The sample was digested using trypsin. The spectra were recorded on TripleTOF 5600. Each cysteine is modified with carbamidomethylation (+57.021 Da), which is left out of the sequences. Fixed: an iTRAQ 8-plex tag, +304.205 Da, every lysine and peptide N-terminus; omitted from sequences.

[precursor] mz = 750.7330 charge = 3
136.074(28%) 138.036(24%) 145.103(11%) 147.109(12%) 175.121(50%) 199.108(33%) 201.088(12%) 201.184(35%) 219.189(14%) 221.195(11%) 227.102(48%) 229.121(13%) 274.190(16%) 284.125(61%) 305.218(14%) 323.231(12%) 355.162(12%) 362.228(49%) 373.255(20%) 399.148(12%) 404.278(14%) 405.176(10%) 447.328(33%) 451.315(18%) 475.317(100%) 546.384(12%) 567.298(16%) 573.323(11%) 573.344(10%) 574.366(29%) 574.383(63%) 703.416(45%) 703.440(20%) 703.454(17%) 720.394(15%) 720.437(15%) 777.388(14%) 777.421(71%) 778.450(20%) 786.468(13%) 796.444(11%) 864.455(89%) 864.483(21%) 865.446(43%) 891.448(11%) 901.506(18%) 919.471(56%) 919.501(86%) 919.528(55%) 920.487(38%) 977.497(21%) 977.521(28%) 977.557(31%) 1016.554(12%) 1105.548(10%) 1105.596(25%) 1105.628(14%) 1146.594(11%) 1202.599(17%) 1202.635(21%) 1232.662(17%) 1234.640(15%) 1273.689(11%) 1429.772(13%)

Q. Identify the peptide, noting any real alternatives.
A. GLVETDPEGALSGFAEVVR
Probability correct: 99%

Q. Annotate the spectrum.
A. [(475.32, "b2"), (864.46, "y8"), (919.50, "b6"), (777.42, "y7"), (574.38, "b3"), (284.13, "internal PEG"), (175.12, "y1"), (362.23, "b1"), (227.10, "internal PE"), (447.33, "a2"), (199.11, "internal PE-CO"), (977.56, "y9"), (1105.60, "y11"), (1202.64, "b9"), (373.26, "y3"), (703.44, "b4"), (901.51, "b6-H2O"), (274.19, "y2"), (1234.64, "y12"), (720.39, "y6"), (786.47, "b5-H2O"), (1016.55, "b7"), (546.38, "a3"), (201.09, "internal AE"), (355.16, "internal PEGA"), (399.15, "internal DPEG"), (405.18, "internal GFAE"), (573.34, "y5")]

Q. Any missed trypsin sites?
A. No.

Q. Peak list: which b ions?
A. b1, b2, b3, b4, b6, b7 and b9.

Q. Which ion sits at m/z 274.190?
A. m/z 274.190, ion y2, the last 2 residues (VR), charge 1+.

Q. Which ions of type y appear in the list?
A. y1, y2, y3, y5, y6, y7, y8, y9, y11 and y12.